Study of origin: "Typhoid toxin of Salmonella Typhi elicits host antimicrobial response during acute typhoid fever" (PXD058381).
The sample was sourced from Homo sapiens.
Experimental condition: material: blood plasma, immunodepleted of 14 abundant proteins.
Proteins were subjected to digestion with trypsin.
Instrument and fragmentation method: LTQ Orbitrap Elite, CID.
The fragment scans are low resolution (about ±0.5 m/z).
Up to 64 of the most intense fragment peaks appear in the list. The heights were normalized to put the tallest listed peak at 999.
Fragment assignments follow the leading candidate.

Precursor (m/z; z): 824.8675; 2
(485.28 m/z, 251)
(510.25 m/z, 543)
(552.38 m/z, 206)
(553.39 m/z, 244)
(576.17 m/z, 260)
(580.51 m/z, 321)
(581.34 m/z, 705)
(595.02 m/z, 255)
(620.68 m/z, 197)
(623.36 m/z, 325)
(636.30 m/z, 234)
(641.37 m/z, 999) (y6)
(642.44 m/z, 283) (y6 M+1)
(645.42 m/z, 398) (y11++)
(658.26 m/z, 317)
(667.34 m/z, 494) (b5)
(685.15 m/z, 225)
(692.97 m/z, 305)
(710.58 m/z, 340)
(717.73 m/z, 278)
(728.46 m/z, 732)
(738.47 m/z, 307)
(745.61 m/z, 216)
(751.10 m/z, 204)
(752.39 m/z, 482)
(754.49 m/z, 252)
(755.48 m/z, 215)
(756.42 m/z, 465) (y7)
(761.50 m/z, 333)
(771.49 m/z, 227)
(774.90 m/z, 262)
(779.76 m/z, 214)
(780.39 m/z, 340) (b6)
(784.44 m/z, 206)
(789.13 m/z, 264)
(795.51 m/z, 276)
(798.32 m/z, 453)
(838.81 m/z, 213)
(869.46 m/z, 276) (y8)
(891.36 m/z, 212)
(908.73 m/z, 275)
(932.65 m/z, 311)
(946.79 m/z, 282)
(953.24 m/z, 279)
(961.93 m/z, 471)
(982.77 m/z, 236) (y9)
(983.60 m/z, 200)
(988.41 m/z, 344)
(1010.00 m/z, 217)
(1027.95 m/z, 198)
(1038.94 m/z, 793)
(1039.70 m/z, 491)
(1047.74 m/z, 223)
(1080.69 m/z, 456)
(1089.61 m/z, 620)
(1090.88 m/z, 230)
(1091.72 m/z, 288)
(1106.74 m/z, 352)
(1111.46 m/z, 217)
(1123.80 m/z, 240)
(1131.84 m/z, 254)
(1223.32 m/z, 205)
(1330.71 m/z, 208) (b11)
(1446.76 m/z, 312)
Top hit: [+27.9949]-SEDC[+57.0215]FILDHGKDGK
Probability: 30%
Observed mass: 1647.720 Da